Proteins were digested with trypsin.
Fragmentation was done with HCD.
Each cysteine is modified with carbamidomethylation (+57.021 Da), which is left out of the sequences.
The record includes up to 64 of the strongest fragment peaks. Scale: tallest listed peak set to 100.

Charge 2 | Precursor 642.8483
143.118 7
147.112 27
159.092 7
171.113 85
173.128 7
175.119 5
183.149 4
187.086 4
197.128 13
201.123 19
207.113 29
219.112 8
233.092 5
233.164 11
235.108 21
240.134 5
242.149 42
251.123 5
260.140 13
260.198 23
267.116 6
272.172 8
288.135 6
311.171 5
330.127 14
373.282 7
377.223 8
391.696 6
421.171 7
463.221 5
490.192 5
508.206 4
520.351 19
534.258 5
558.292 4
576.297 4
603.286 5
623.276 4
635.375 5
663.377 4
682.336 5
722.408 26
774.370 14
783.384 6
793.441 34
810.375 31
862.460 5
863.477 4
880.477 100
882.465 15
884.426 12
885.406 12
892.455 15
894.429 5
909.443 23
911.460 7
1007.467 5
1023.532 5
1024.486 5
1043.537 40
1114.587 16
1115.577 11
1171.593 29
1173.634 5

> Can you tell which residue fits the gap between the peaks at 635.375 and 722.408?
Spacing 87.033 -> serine (S), residue mass 87.032.

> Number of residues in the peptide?
Length: 12 residues.

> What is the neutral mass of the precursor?
First m/z − 1.00728, then × 2: 1283.682 Da.

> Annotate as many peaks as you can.
- y(1), 147.112
- y(2), 260.198
- y(3), 373.282
- y(4), 520.351
- y(5), 635.375
- y(6), 722.408
- y(7), 793.441
- y(8), 880.477
- y(9), 1043.537
- y(10), 1114.587
- y(11), 1171.593
- b(2), 171.113
- b(3), 242.149
- y(8)-H2O, 862.460
- b(10)-H2O, 1007.467
- a(2), 143.118
- internal-AY-CO, 207.113
- internal-AY, 235.108
- internal-ASDF, 421.171
- internal-SDFL, 463.221

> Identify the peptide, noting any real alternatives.
LGAYSASDFLLK (prob. 99%)

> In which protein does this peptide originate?
Peptidase S74 domain-containing protein (B9G79_06460, A0A1Z3N6Z1, Bdellovibrio bacteriovorus), residues 159 to 170.

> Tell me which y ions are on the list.
y1, y2, y3, y4, y5, y6, y7, y8, y9, y10 and y11.

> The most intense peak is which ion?
The m/z 880.477 peak is y(8), meaning the last 8 residues (SASDFLLK), charge 1+.

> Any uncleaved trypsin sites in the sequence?
Zero missed sites.